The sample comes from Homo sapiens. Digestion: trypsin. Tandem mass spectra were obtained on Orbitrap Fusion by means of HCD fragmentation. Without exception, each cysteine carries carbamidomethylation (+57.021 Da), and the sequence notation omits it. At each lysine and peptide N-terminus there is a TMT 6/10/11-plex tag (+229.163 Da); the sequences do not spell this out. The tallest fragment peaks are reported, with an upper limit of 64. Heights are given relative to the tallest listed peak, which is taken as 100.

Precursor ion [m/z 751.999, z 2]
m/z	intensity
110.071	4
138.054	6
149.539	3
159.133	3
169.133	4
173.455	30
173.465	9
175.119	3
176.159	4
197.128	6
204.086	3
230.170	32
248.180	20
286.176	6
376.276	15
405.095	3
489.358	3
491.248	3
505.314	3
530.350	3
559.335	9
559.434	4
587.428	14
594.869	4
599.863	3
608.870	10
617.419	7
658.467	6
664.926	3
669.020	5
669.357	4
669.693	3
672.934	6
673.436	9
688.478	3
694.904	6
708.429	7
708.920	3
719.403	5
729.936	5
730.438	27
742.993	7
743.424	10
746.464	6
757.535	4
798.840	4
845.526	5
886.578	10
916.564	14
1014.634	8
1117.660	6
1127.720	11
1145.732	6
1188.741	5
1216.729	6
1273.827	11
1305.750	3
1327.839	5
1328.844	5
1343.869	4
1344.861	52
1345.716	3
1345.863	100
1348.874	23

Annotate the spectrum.
230.170 cleaved tag; 376.276 y1; 489.358 y2; 559.434 a1; 587.428 b1; 617.419 y3; 658.467 b2; 742.993 precursor-18^2+; 746.464 y4; 757.535 b3; 845.526 y5; 886.578 b4; 916.564 y6; 1014.634 b5; 1127.720 b6

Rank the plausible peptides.
KAVEQLK
Probability correct: 99%
Lower-ranked matches: none in contention

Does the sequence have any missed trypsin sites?
Uncut after K1; total 1.

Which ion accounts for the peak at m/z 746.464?
The peak at m/z 746.464 is assigned to y4, which represents the last 4 residues (EQLK), charge 1+.

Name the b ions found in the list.
b1, b2, b3, b4, b5 and b6.